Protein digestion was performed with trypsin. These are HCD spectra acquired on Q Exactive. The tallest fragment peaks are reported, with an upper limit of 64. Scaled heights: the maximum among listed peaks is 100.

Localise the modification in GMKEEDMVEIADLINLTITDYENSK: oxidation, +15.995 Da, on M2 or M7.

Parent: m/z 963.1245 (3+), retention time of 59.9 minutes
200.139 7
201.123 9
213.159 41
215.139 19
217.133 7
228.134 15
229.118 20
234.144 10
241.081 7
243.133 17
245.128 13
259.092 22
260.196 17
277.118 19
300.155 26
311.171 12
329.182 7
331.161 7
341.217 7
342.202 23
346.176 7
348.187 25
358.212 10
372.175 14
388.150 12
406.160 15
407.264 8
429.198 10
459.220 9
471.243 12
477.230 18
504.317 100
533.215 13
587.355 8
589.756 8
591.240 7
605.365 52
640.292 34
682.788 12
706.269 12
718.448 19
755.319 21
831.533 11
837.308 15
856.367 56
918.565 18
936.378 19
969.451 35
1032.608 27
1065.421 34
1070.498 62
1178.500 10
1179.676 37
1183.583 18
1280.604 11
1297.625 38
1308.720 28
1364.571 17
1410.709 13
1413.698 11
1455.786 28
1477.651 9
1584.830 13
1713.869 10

The observation of b5 at 591.240 and b6 at 706.269 is consistent with M2 and inconsistent with M7. The peptide is GM[+15.9949]KEEDMVEIADLINLTITDYENSK; the site is M2.

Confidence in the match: 98%
Annotated peaks:
internal IN-CO 200.139
internal VE-CO 201.123
internal LT 215.139
internal IN 228.134
internal VE 229.118
y2 234.144
internal EE-H2O 241.081
internal EI 243.133
internal EE 259.092
internal IAD 300.155
internal NLT-H2O 311.171
internal NLT 329.182
y3-NH3 331.161
internal LIN 341.217
internal VEI 342.202
y3 348.187
internal EIAD 429.198
y4-H2O 459.220
y4 477.230
b9^2+ 533.215
b10^2+ 589.756
b5 591.240
y5 640.292
b12^2+ 682.788
b6 706.269
y6 755.319
b7 837.308
y7 856.367
b8 936.378
y8 969.451
b9 1065.421
y9 1070.498
b10 1178.500
y10 1183.583
y11-NH3 1280.604
y11 1297.625
b12 1364.571
y12 1410.709
b13 1477.651